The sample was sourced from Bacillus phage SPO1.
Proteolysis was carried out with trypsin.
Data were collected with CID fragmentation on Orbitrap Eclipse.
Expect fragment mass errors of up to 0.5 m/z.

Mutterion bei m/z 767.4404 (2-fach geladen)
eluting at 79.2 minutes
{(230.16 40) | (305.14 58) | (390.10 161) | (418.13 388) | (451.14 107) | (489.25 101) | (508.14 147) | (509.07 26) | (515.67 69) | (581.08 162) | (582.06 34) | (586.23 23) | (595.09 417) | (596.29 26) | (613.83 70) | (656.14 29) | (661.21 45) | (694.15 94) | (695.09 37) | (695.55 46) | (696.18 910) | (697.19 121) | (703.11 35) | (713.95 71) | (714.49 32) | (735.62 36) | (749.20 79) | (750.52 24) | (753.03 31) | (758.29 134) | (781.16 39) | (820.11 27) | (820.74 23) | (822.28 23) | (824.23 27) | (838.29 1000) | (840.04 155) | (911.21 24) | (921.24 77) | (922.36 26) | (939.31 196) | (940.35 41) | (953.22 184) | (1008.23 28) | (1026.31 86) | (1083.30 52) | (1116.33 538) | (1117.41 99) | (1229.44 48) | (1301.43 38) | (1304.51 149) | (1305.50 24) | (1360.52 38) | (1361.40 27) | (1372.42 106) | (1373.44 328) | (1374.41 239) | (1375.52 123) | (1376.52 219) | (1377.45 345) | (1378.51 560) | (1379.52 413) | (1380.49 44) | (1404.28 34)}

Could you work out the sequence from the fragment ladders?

With a charge of 2+, the precursor at m/z 767.4404 amounts to 1532.866 Da as a neutral molecule.

Start at 19.018 (water plus a proton) and follow the y series from the C-terminus:
y1 451.14: +432.12 = K(+304.21)
y2 508.14: +57.00 = G
y3 595.09: +86.95 = S
y4 694.15: +99.06 = V
y5 781.16: +87.01 = S
y6 838.29: +57.13 = G
y7 953.22: +114.93 = D
y8 1116.33: +163.11 = Y
From: last y ion; to: whole peptide (MH+); difference: 417.54 = L/I with the terminal +304.21

Reading from the N-terminal end, the b series starts at a proton (1.007):
b1 418.13: +417.12 = L/I with the terminal +304.21
b2 581.08: +162.95 = Y
b3 696.18: +115.10 = D
b ion 939.31: +243.13 = a mass that would fit D + Q, or E + N, or G + W, or R + S
b ion 1026.31: +87.00 = S
b ion 1083.30: +56.99 = G
(MH+ - H2O) less the final b ion: 432.56 = K(+304.21)

The matching sequence is [+304.2071]-IYDGSVSGK[+304.2071], which has a calculated mass of 1532.870 Da. The masses do not tell L from I, so that choice is not read from the ladders.

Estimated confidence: 0.99
Matched peaks: 390.10 [a1]; 418.13 [b1]; 451.14 [y1]; 508.14 [y2]; 509.07 [y2 iso1]; 581.08 [b2]; 582.06 [b2 iso1]; 595.09 [y3]; 694.15 [y4]; 695.09 [y4 iso1]; 696.18 [b3]; 697.19 [b3 iso1]; 758.29 [prec-H2O^2]; 781.16 [y5]; 822.28 [b5-H2O]; 838.29 [y6]; 921.24 [b6-H2O]; 922.36 [b6-H2O iso1]; 939.31 [b6]; 940.35 [b6 iso1]; 953.22 [y7]; 1026.31 [b7]; 1083.30 [b8]; 1116.33 [y8]; 1117.41 [y8 iso1]